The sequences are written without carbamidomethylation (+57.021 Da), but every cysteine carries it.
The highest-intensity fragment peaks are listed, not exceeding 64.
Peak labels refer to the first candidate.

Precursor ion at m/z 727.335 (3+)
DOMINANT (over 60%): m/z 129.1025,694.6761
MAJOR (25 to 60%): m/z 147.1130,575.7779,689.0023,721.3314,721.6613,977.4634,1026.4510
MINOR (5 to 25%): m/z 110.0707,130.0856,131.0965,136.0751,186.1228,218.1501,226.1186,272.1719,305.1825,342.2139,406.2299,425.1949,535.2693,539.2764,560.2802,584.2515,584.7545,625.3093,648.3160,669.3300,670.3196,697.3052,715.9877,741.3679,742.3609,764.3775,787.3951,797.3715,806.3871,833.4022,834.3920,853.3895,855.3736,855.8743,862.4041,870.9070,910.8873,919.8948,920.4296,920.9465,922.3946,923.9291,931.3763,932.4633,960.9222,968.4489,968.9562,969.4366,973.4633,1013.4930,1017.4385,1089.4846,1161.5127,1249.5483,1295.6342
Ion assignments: 147.1130 y1 +K, 218.1501 y2 +A, 305.1825 y3 +S, 406.2299 y4 +T, 535.2693 y5 +E, 764.3775 y7 +QT, 931.3763 y8 +S[Phospho], 584.2515 y10++ +HV, 697.3052 y12++ +PE, 855.3736 y15++ +TNT, 919.8948 y16++ +E, 969.4366 y17++ +V, 1026.4510 y18++ +N, 342.2139 b3 +KNV, 787.3951 b7, 1013.4930 b9 +PE, 575.7779 b10++ +H, 625.3093 b11++ +V, 1017.4385 b18++, 129.1025 y1-H2O, 130.0856 y1-NH3, 833.4022 y8-H3PO4, 932.4633 y9-H3PO4, 1295.6342 y12-H3PO4, 648.3160 y12-H3PO4++, 806.3871 y15-H3PO4++, 870.9070 y16-H3PO4++, 910.8873 y16-H2O++, 960.9222 y17-NH3++, 977.4634 y18-H3PO4++, 226.1186 b2-NH3, 968.4489 b18-H3PO4++, 694.6761 parent-H3PO4+++, 721.3314 parent-H2O+++, 721.6613 parent-NH3+++, 110.0707 imm H, 584.7545 y10++ isotope, 834.3920 y8-H3PO4 isotope, 855.8743 y15++ isotope, 968.9562 b18-H3PO4++ isotope
Ranking:
1) KNVETNTPEHVS[Phospho]QTETSAK, 90%
2) KNVETNTPEHVSQT[Phospho]ETSAK, 5%
Positional isomers that this scan does not fully resolve.
Formula: C86H143N26O38P
Share of listed intensity explained: 73%
Bonds covered: 14 of 18
Source protein: RAF-like serine/threonine-protein kinase 24 (RAF24, O64768)
Protein positions: 766-784
Taxon: Arabidopsis thaliana

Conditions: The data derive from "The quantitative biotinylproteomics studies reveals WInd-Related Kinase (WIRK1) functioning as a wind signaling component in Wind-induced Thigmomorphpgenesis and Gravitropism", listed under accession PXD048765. The sample comes from Arabidopsis thaliana. The sample: material: aerial parts; treatment: wind 4 m/s for 5 min; genotype: MKK1-TurboID transgenic. Run on Orbitrap Fusion Lumos.